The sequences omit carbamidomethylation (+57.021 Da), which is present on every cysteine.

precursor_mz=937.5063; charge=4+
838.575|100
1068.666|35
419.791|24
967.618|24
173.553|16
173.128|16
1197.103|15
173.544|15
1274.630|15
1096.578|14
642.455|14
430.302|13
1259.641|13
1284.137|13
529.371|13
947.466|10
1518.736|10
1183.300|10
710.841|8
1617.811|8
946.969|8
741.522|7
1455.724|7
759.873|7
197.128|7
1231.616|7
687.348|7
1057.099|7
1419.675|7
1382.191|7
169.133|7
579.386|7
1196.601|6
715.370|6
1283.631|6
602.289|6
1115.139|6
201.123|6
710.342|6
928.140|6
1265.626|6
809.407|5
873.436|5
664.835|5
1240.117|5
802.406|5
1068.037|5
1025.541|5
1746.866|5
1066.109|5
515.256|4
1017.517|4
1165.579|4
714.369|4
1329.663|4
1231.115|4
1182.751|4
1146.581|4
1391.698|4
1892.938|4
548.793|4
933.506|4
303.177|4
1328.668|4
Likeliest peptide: SLSVYHPQLAYCVVQFLEKESSLTEPVIVGLLK
Reliability: almost certain, 99%
Mods: only the fixed ones
Elemental formula: C173H276N40O50S
Monoisotopic mass: 3746.0005 Da
Intensity explained: 79%
Backbone bonds with an ion: 21 of 32
Species: Mus musculus
Residues the ladder does not order: S1-L2, S3-H6, P7-L9, L17-E18, K19-E20, G30-K33
Fragment matches:
838.575,y8
1068.666,y10
419.791,y8(2+)
967.618,y9
173.128,a2
1197.103,b20(2+) isotope
1274.630,b22-H2O(2+)
1096.578,b10
642.455,y6
430.302,y4
1259.641,b11
1284.137,b22(2+) isotope
529.371,y5
947.466,b16(2+) isotope
1518.736,b13
710.841,b12(2+) isotope
1617.811,b14
946.969,b16(2+)
741.522,y7
759.873,b13(2+)
197.128,internal PV
1231.616,b21-NH3(2+)
687.348,b6
1057.099,y19-NH3(2+)
1419.675,b12
1382.191,b24-NH3(2+)
169.133,internal PV-CO
579.386,internal PVIVGL
1196.601,b20(2+)
1283.631,b22(2+)
1115.139,y20(2+)
201.123,b2
710.342,b12(2+)
809.407,b14(2+)
873.436,b15(2+)
1240.117,b21(2+)
1068.037,b18(2+)
1025.541,b9
1231.115,b21-H2O(2+)
1892.938,b16
548.793,b10(2+)

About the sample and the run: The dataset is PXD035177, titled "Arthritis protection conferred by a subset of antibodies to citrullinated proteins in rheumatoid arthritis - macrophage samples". Sample: Mus musculus. Recorded for this sample: material: macrophage protein extract; treatment: LPS stimulation overnight; dose: 500 ng/ml LPS; extract: immunoprecipitation with biotinylated monoclonal antibody. For digestion, trypsin was used. The instrument in this experiment was Orbitrap Fusion Lumos; ions were fragmented by HCD.